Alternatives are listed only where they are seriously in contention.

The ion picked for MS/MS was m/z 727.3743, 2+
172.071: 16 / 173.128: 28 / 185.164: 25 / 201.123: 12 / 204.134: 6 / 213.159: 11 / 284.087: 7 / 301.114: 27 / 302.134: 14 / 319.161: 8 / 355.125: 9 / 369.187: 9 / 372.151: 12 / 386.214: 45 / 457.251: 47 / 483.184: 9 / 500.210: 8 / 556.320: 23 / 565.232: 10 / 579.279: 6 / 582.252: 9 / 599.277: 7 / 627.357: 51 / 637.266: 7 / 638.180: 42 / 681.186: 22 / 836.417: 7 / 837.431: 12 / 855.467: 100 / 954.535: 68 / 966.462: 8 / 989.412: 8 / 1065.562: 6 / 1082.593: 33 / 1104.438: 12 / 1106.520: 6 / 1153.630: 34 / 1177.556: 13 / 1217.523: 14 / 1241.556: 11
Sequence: NGEAQVEVAVAPGGR [99%]
Modified residues: none; Monoisotopic mass: 1452.7321 Da; Precursor error: +1.3 ppm; Share of listed intensity explained: 65%; Bonds covered: 9 of 14; Protein: Protein ACTIVITY OF BC1 COMPLEX KINASE 8 (KIW84_071400, A0A9D4VIQ1); Protein's organism: Pisum sativum; Precursor neutral mass: 1452.734 Da; Residues whose order the peaks leave open: N1-G2, E7-V8, P12-R15
Fragment matches: 172.071 -> b2+; 284.087 -> b3-NH3+; 301.114 -> b3+; 355.125 -> b4-NH3+; 369.187 -> y4-NH3+; 372.151 -> b4+; 386.214 -> y4+; 457.251 -> y5+; 483.184 -> b5-NH3+; 500.210 -> b5+; 556.320 -> y6+; 582.252 -> b6-NH3+; 599.277 -> b6+; 627.357 -> y7+; 855.467 -> y9+; 954.535 -> y10+; 1065.562 -> y11-NH3+; 1082.593 -> y11+; 1153.630 -> y12+

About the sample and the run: The analysed material came from Lathyrus oleraceus. Sample conditions: material: chloroplast membrane fraction; extract: sucrose gradient membrane fraction, in-gel tryptic digest. Digestion enzyme: trypsin. For these measurements the instrument was Orbitrap Eclipse.